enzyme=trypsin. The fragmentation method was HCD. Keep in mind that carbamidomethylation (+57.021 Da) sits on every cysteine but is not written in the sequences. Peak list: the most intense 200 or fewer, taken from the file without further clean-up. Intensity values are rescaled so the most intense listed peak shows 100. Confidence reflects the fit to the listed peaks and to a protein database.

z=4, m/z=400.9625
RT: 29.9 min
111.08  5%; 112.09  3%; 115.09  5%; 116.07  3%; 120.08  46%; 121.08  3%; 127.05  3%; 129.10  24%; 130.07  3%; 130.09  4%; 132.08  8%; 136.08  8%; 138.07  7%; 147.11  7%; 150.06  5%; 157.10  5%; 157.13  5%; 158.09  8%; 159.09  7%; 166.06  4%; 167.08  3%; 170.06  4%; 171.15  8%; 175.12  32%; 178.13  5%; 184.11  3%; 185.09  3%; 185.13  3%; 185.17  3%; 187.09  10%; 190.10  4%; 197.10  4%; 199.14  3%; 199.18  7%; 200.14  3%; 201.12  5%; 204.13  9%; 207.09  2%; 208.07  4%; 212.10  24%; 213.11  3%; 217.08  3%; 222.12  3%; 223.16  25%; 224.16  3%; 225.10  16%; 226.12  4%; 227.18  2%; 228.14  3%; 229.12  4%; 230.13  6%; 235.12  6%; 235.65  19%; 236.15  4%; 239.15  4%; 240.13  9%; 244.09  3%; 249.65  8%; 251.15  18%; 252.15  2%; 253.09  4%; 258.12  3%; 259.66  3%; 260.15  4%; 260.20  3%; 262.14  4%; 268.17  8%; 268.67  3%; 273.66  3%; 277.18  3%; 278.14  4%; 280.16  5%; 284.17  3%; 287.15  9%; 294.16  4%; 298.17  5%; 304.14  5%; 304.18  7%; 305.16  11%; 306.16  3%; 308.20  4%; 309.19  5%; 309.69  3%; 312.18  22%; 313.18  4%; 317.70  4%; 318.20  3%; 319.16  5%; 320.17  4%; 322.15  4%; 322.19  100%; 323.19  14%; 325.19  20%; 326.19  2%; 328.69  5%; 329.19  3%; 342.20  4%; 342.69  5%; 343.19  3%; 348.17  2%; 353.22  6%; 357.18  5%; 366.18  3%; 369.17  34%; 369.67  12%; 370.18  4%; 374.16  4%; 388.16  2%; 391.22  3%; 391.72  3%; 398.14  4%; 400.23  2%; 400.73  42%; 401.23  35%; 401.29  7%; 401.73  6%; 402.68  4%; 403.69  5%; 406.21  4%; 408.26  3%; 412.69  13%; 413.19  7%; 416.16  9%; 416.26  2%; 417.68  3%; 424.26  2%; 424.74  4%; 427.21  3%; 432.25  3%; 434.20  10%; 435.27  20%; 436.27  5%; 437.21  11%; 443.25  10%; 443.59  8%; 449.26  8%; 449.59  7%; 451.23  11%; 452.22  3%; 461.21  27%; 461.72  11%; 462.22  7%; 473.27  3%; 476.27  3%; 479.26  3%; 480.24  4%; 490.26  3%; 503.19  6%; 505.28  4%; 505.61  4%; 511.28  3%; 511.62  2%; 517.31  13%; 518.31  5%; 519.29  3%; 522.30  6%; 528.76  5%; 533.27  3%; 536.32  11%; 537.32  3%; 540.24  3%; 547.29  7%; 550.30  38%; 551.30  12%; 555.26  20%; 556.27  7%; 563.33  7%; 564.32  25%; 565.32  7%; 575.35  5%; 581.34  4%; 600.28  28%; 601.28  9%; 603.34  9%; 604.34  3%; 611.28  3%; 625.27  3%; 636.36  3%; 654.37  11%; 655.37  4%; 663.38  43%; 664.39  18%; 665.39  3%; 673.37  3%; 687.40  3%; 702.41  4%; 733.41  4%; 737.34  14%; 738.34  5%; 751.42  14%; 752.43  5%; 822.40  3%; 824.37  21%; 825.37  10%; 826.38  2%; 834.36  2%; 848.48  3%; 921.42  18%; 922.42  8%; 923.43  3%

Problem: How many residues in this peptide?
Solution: It contains 13 residues.

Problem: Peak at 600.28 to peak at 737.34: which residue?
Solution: A difference of 137.06 is observed; it matches histidine (H), residue mass 137.06.

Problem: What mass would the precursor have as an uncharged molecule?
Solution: Taking the proton mass 1.00728 off the m/z and then multiplying by 4 gives 1599.821 Da.

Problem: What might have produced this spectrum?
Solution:
1) QKPNLVPSHYDFR (prob. 0.99)

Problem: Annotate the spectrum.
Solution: imm. R-17 at 112.09, imm. F at 120.08, imm. F isotope at 121.08, imm. Y at 136.08, PS-28 internal at 157.10, y1-17 at 158.09, PS-18 internal at 167.08, y1 at 175.12, PN-28 internal at 184.11, PS internal at 185.09, SH-28 internal at 197.10, NL-28 internal at 200.14, SH-18 internal at 207.09, PN internal at 212.10, PN internal isotope at 213.11, SH internal at 225.10, b4-17(2+) at 226.12, NL internal at 228.14, b2-18 at 239.15, b2-17 at 240.13, y2-18 at 304.18, y2-17 at 305.16, y2-17 isotope at 306.16, y2 at 322.19, y2 isotope at 323.19, PNL internal at 325.19, PNL internal isotope at 326.19, y5(2+) at 369.17, y5(2+) isotope at 369.67, y5(2+) 2nd isotope at 370.18, SHY internal at 388.16, y6-18(2+) at 403.69, y6(2+) at 412.69, y6(2+) isotope at 413.19, HYD internal at 416.16, PNLV internal at 424.26, y3 at 437.21, b4-17 at 451.23, y7(2+) at 461.21, y7(2+) isotope at 461.72, y7(2+) 2nd isotope at 462.22, SHYD internal at 503.19, b5-18 at 563.33, b5-17 at 564.32, b5-17 isotope at 565.32, b5 at 581.34, y4 at 600.28, y4 isotope at 601.28, b6-17 at 663.38, b6-17 isotope at 664.39, b6-17 2nd isotope at 665.39, y5 at 737.34, y5 isotope at 738.34, y6 at 824.37, y6 isotope at 825.37, y6 2nd isotope at 826.38, y7 at 921.42, y7 isotope at 922.42

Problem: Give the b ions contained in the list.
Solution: b5.

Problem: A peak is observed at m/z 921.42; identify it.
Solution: Ion y7 is the peak at m/z 921.42: the last 7 residues (PSHYDFR), charge 1+.